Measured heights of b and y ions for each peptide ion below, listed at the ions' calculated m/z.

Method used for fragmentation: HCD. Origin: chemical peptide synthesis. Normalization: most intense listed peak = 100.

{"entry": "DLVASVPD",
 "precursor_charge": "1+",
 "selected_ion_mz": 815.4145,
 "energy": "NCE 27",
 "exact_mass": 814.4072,
 "MZ": [229.12,231.10,328.19,330.17,399.22,486.26,585.32],
 "y": [37,53,100,9,56,40,9],
 "assignment": ["b2","y2","b3","y3","b4","b5","b6"]}

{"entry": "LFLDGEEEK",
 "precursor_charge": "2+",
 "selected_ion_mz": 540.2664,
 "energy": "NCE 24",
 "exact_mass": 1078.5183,
 "MZ": [261.16,276.16,374.24,405.20,410.19,483.72,489.27,591.26,706.29,819.37,966.44],
 "y": [49,2,4,1,4,5,2,10,29,100,17],
 "assignment": ["b2","y2","b3","y3","y7++","y8++","b4","y5","y6","y7","y8"]}

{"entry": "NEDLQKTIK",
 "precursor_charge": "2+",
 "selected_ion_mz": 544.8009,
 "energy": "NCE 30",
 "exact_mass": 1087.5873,
 "MZ": [147.11,244.09,260.20,359.12,361.24,364.68,365.74,423.26,472.20,487.78,489.34,600.26,617.40,728.36,730.48,829.41,845.51,942.49,974.55],
 "y": [49,50,13,30,24,2,5,23,7,39,18,7,24,4,34,17,100,9,15],
 "assignment": ["y1","b2","y2","b3","y3","b6++","y6++","y7++","b4","y8++","y4","b5","y5","b6","y6","b7","y7","b8","y8"]}

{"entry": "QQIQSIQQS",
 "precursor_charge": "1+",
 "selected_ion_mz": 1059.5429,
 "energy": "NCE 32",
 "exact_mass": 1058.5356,
 "MZ": [234.11,257.12,362.17,370.21,498.27,585.30,690.34,698.38,826.44],
 "y": [24,100,20,92,27,30,13,16,15],
 "assignment": ["y2","b2","y3","b3","b4","b5","y6","b6","b7"]}

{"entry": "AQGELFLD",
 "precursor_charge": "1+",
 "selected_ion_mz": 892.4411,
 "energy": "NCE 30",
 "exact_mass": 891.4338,
 "MZ": [200.10,247.13,257.12,386.17,499.25,646.32,759.40],
 "y": [100,38,45,84,50,52,14],
 "assignment": ["b2","y2","b3","b4","b5","b6","b7"]}

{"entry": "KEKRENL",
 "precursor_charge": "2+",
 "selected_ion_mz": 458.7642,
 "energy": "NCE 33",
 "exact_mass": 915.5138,
 "MZ": [132.10,246.14,271.67,336.20,393.22,542.34,671.38,785.43],
 "y": [20,23,7,33,30,33,100,20],
 "assignment": ["y1","y2","b4++","b5++","b6++","b4","b5","b6"]}

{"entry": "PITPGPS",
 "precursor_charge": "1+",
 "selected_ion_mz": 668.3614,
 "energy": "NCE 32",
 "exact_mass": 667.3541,
 "MZ": [203.10,211.14,260.12,312.19,357.18,409.24,458.22,466.27],
 "y": [37,12,21,13,100,2,26,3],
 "assignment": ["y2","b2","y3","b3","y4","b4","y5","b5"]}